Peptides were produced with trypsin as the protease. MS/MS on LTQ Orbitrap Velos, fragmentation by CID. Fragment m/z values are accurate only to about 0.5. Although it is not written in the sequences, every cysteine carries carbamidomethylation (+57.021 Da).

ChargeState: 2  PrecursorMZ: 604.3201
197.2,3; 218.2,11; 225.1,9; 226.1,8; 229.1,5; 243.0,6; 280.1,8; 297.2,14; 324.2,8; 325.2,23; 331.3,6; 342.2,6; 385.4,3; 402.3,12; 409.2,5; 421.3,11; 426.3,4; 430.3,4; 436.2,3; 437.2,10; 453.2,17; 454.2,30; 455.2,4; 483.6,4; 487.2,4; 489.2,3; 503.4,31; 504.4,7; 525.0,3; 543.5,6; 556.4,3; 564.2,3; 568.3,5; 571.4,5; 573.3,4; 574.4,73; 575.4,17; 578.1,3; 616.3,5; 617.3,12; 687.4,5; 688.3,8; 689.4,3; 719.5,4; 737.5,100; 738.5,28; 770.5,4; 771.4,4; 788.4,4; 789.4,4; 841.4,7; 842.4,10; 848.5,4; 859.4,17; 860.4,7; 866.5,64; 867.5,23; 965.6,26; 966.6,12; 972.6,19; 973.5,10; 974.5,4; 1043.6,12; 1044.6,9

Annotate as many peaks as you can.
y7 = 737.5, y6 = 574.4, y8 = 866.5, y5 = 503.4, b4-NH3 = 454.2, y7 isotope = 738.5, y9 = 965.6, y8 isotope = 867.5, b3-NH3 = 325.2, b8-H2O = 859.4, b4-H2O = 453.2, y6 isotope = 575.4, b5-NH3 = 617.3, y9 isotope = 966.6, y4 = 402.3, b10-H2O = 1043.6, y2 = 218.2, b2-H2O = 225.1, b10-H2O isotope = 1044.6, b6-NH3 = 688.3, b3-H2O = 324.2, y5 isotope = 504.4, y3 = 331.3, b3 = 342.2, b6-H2O = 687.4, b5-H2O = 616.3, b7-NH3 = 789.4, b4-NH3 isotope = 455.2, b7-H2O = 788.4, y7-H2O = 719.5, y8-H2O = 848.5, y6-H2O = 556.4, b6-NH3 isotope = 689.4

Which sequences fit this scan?
QNVEYATAIAK (prob. 0.99)

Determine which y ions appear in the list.
y2, y3, y4, y5, y6, y7, y8 and y9.

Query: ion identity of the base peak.
m/z 737.5 is assigned as y7, that is, the last 7 residues (YATAIAK), charge 1+.